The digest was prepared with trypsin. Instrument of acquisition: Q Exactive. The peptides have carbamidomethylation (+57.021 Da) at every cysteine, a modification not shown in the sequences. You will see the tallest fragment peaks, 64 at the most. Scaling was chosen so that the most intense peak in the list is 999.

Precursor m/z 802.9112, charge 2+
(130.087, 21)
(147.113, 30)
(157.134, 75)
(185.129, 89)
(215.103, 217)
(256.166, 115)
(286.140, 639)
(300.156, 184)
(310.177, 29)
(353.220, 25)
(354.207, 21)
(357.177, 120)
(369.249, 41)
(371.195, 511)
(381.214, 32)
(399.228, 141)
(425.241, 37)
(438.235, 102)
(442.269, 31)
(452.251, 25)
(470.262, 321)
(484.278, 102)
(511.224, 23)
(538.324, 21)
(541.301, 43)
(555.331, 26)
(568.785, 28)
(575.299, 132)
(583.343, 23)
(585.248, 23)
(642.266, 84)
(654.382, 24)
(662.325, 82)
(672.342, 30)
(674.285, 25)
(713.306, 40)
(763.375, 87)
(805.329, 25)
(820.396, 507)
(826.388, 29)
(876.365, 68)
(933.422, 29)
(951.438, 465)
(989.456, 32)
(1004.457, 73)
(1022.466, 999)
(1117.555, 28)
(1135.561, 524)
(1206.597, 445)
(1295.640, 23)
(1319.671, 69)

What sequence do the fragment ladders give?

The precursor sits at m/z 802.9112 with charge 2+, so the neutral mass is 1603.808 Da.

y ions, from the C-terminus, starting at water plus a proton (19.018):
y1 147.113: +128.095 = K
y2 310.177: +163.064 = Y
y3 381.214: +71.037 = A
y4 438.235: +57.021 = G
y5 575.299: +137.064 = H
y6 662.325: +87.026 = S
y7 763.375: +101.050 = T
y8 820.396: +57.021 = G
y9 951.438: +131.042 = M
y10 1022.466: +71.028 = A
y11 1135.561: +113.095 = L/I
y12 1206.597: +71.036 = A
y13 1319.671: +113.074 = L/I
What remains between the final y ion and the whole peptide (MH+)? 285.14 = a gap that may be E + R, or V + W (this step gives no order)

b series | from N-terminus | start H+ (1.007):
b2 215.103: +214.096 = a gap that may be D + V (this step gives no order)
b3 286.140: +71.037 = A
b4 399.228: +113.088 = L/I
b5 470.262: +71.034 = A
b6 583.343: +113.081 = L/I
b7 654.382: +71.039 = A
b ion 1295.640: +641.258 = a gap, not read here
Gap from the last b ion to MH+ - H2O: 291.16 = a gap that may be K + Y (this step gives no order)

What the steps support is [214.096]ALALAMGTSHGAYK; they leave the rest open. Leu and Ile weigh the same, so both are written L.

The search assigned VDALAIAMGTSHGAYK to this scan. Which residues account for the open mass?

214.096 = VD (calculated 214.095)
Peptide mass: 1603.803 Da (calculated).

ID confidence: 0.99
Interpreted peaks: y1-NH3 = 130.087 | y1 = 147.113 | int(AL-CO) = 157.134 | int(AL) = 185.129 | b2 = 215.103 | int(ALA) = 256.166 | b3 = 286.140 | int(DAL) = 300.156 | y2 = 310.177 | int(ALAI) = 369.249 | int(DALA) = 371.195 | y3 = 381.214 | b4 = 399.228 | y4 = 438.235 | a5 = 442.269 | b5-H2O = 452.251 | b5 = 470.262 | y5 = 575.299 | b6 = 583.343 | b7 = 654.382 | y6 = 662.325 | y7 = 763.375 | y8 = 820.396 | y9-H2O = 933.422 | y9 = 951.438 | y10-H2O = 1004.457 | y10 = 1022.466 | y11-H2O = 1117.555 | y11 = 1135.561 | y12 = 1206.597 | b14 = 1295.640 | y13 = 1319.671